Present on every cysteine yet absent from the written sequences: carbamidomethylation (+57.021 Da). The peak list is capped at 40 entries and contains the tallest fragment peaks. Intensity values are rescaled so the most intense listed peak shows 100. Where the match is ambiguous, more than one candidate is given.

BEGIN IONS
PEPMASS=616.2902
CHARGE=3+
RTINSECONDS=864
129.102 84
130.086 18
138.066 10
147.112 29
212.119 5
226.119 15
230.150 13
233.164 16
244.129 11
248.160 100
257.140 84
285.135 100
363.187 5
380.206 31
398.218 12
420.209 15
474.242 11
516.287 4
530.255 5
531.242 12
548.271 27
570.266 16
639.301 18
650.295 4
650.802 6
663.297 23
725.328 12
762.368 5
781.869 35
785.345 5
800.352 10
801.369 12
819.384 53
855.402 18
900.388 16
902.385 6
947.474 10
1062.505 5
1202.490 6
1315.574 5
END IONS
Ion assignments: 129.102 is y1-H2O, 130.086 is y1-NH3, 147.112 is y1, 230.150 is y2-H2O, 244.129 is internal DK, 248.160 is y2, 257.140 is a2, 285.135 is b2, 363.187 is y3, 380.206 is b3-H2O, 398.218 is b3, 420.209 is y4, 474.242 is y9^2, 530.255 is y5-H2O, 531.242 is y5-NH3, 548.271 is y5, 570.266 is b5, 639.301 is y13^2, 650.295 is b13^2, 650.802 is b13^2 13C, 663.297 is y6, 725.328 is y15^2, 762.368 is y7, 781.869 is y16^2, 800.352 is b16^2, 801.369 is y8-H2O, 819.384 is y8, 855.402 is y17^2, 900.388 is b9, 947.474 is y9, 1062.505 is y10
Ranking:
1. HFLGDGGTDKGVDQGDTK (prob. 99%)
PTMs: none
Explained intensity: 92%
Bonds covered: 14 of 17
Species: Caulobacter vibrioides
Measured neutral mass: 1845.849 Da

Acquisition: The sample is from Caulobacter vibrioides. Experimental condition: strain: NA1000 derivative; material: cells; extract: anti-FLAG co-immunoprecipitation after formaldehyde crosslinking. Enzymatic digestion was performed using trypsin. Fragmentation was carried out by HCD, with Q Exactive Plus as the instrument.